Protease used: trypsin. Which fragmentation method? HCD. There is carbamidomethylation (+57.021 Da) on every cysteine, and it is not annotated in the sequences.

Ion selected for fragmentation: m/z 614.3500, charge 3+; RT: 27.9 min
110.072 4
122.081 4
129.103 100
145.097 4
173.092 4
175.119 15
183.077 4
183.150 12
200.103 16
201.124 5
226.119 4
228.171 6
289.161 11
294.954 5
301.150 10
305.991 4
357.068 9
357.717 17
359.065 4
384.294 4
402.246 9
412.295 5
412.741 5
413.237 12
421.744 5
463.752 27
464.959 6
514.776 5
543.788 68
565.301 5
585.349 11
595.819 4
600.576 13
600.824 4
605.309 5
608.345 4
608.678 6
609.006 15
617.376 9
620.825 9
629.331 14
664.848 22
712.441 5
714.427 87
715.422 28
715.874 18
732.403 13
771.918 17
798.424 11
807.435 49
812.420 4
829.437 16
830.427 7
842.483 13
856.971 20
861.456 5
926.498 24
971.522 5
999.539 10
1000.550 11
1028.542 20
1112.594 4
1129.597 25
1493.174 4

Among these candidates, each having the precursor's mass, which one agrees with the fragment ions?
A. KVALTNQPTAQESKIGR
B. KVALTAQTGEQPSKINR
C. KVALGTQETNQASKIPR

B - KVALTAQTGEQPSKINR. Count the b and y ions that match: 7 for A, 22 for B and 7 for C.

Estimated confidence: 0.99
Assignments:
m/z 145.097: internal-TA-CO
m/z 173.092: internal-TA
m/z 175.119: y1
m/z 200.103: internal-AQ
m/z 226.119: internal-QP
m/z 228.171: b2
m/z 289.161: y2
m/z 301.150: internal-TAQ
m/z 357.717: y6^2
m/z 402.246: y3
m/z 412.295: b4
m/z 412.741: y7-H2O^2
m/z 413.237: y7-NH3^2
m/z 421.744: y7^2
m/z 514.776: y9^2
m/z 565.301: y10^2
m/z 608.345: p-H2O^3
m/z 608.678: p-NH3^3
m/z 617.376: y5
m/z 620.825: y11-NH3^2
m/z 629.331: y11^2
m/z 664.848: y12^2
m/z 712.441: b7
m/z 714.427: y6
m/z 771.918: y14^2
m/z 798.424: y15-H2O^2
m/z 807.435: y15^2
m/z 842.483: y7
m/z 856.971: y16^2
m/z 971.522: y8
m/z 999.539: b10
m/z 1000.550: b10+i
m/z 1028.542: y9
m/z 1129.597: y10